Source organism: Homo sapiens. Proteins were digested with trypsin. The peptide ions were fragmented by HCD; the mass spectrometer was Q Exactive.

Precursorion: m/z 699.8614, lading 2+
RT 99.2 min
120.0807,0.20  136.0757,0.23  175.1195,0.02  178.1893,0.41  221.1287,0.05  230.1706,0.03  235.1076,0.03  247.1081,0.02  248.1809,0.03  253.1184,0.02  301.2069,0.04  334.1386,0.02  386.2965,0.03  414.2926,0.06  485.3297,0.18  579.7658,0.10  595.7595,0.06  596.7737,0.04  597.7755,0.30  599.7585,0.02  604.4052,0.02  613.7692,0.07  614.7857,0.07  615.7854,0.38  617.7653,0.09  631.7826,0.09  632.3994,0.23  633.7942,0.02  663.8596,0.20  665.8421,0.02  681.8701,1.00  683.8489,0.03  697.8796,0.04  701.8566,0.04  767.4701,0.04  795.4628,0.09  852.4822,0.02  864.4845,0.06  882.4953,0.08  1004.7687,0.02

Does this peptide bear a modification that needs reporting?
Yes, namely a TMT 6/10/11-plex tag on the N-terminus.

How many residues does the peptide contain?
Peptide length = 10 residues.

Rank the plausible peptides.
(+229.16)-AIAFYSYTFS
Reliability: 99%

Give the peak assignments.
120.0807 Imm-F; 136.0757 Imm-Y; 230.1706 tag ion; 235.1076 y2-H2O; 253.1184 y2; 301.2069 b1; 386.2965 a2; 414.2926 b2; 485.3297 b3; 604.4052 a4; 632.3994 b4; 767.4701 a5; 795.4628 b5; 864.4845 b6-H2O; 882.4953 b6

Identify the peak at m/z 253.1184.
The m/z 253.1184 peak is y2, meaning the last 2 residues (FS), charge 1+.